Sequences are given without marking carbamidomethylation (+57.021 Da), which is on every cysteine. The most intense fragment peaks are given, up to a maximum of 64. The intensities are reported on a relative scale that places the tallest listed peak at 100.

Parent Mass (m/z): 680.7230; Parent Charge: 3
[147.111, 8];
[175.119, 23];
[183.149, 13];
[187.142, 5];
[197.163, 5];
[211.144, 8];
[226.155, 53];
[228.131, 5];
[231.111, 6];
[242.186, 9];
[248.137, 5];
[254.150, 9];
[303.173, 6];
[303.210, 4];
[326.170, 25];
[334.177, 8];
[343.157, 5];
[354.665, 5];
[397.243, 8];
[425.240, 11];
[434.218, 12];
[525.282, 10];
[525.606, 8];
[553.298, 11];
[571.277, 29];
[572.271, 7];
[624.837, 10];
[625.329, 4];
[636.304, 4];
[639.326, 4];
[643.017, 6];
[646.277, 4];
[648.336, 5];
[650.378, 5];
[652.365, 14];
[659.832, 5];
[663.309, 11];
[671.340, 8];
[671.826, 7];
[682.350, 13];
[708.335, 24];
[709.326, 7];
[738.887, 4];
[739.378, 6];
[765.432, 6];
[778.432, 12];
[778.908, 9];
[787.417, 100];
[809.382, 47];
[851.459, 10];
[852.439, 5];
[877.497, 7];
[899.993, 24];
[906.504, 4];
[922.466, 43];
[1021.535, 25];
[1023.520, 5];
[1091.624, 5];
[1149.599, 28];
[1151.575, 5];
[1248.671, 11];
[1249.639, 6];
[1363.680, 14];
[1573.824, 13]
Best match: IKPKPIDVQVITHHMQR
Confidence: 99%
Monoisotopic mass: 2039.1462 Da
Share of listed intensity explained: 72%
Cleavages seen: 15 of 16
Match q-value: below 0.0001
Protein: Actin-related protein 3 (DPMN_061012, A0A9D4C722)
Residues: 358-374
Annotation:
[147.111, 8] [unassigned];
[175.119, 23] [y1];
[183.149, 13] [PI-CO internal];
[187.142, 5] [unassigned];
[197.163, 5] [unassigned];
[211.144, 8] [PI internal];
[226.155, 53] [KP internal];
[228.131, 5] [unassigned];
[231.111, 6] [unassigned];
[242.186, 9] [b2];
[248.137, 5] [unassigned];
[254.150, 9] [unassigned];
[303.173, 6] [y2];
[303.210, 4] [unassigned];
[326.170, 25] [PID internal];
[334.177, 8] [unassigned];
[343.157, 5] [unassigned];
[354.665, 5] [unassigned];
[397.243, 8] [unassigned];
[425.240, 11] [PIDV internal];
[434.218, 12] [y3];
[525.282, 10] [unassigned];
[525.606, 8] [unassigned];
[553.298, 11] [PIDVQ internal];
[571.277, 29] [y4];
[572.271, 7] [unassigned];
[624.837, 10] [y10++];
[625.329, 4] [unassigned];
[636.304, 4] [unassigned];
[639.326, 4] [unassigned];
[643.017, 6] [unassigned];
[646.277, 4] [unassigned];
[648.336, 5] [unassigned];
[650.378, 5] [unassigned];
[652.365, 14] [PIDVQV internal];
[659.832, 5] [unassigned];
[663.309, 11] [unassigned];
[671.340, 8] [unassigned];
[671.826, 7] [unassigned];
[682.350, 13] [y11++];
[708.335, 24] [y5];
[709.326, 7] [unassigned];
[738.887, 4] [y12++];
[739.378, 6] [unassigned];
[765.432, 6] [unassigned];
[778.432, 12] [unassigned];
[778.908, 9] [y13-NH3++];
[787.417, 100] [y13++];
[809.382, 47] [y6];
[851.459, 10] [y14++];
[852.439, 5] [unassigned];
[877.497, 7] [unassigned];
[899.993, 24] [y15++];
[906.504, 4] [unassigned];
[922.466, 43] [y7];
[1021.535, 25] [y8];
[1023.520, 5] [unassigned];
[1091.624, 5] [unassigned];
[1149.599, 28] [y9];
[1151.575, 5] [unassigned];
[1248.671, 11] [y10];
[1249.639, 6] [unassigned];
[1363.680, 14] [y11];
[1573.824, 13] [y13]

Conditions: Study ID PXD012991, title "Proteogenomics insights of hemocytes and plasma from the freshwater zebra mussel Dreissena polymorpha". The sample originates from Dreissena polymorpha. Protease used: trypsin. Instrument = Q Exactive.